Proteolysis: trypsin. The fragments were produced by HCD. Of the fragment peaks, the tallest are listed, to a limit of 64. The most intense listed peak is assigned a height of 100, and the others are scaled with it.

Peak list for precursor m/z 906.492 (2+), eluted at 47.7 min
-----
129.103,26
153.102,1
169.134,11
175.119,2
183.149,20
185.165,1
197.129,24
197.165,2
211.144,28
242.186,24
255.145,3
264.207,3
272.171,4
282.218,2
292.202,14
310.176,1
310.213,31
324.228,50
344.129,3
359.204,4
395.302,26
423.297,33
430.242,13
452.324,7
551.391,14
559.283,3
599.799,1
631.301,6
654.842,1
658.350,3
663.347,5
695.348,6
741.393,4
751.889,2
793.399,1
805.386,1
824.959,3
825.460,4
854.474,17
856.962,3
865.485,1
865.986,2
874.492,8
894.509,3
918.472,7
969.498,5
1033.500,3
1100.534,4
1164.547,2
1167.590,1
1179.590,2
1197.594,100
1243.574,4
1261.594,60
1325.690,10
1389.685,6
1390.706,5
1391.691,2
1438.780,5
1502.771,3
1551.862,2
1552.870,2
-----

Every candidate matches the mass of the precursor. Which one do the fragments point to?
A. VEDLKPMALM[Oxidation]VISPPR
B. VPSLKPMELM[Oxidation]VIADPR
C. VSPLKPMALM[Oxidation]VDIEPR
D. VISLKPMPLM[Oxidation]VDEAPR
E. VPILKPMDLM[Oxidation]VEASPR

The answer is E.

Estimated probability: 0.99
Peaks accounted for: 169.134 = a2, 175.119 = y1, 183.149 = internal PI-CO, 197.129 = b2, 211.144 = internal PI, 242.186 = internal LK, 255.145 = y2-NH3, 272.171 = y2, 282.218 = a3, 292.202 = b3-H2O, 310.213 = b3, 324.228 = internal PIL, 344.129 = internal PMD, 359.204 = y3, 395.302 = a4, 423.297 = b4, 430.242 = y4, 452.324 = internal PILK, 551.391 = b5, 559.283 = y5, 631.301 = y11^2, 658.350 = y6, 663.347 = y12-CH4SO^2, 695.348 = y12^2, 741.393 = y7-CH4SO, 751.889 = y13^2, 805.386 = y7, 824.959 = y15-CH4SO^2, 825.460 = y15-CH4SO^2 13C, 854.474 = y8-CH4SO, 856.962 = y15^2, 874.492 = precursor-CH4SO^2, 894.509 = b8, 918.472 = y8, 969.498 = y9-CH4SO, 1033.500 = y9, 1100.534 = y10-CH4SO, 1164.547 = y10, 1197.594 = y11-CH4SO, 1243.574 = y11-H2O, 1261.594 = y11, 1325.690 = y12-CH4SO, 1389.685 = y12, 1438.780 = y13-CH4SO, 1502.771 = y13, 1551.862 = y14-CH4SO, 1552.870 = y14-CH4SO 13C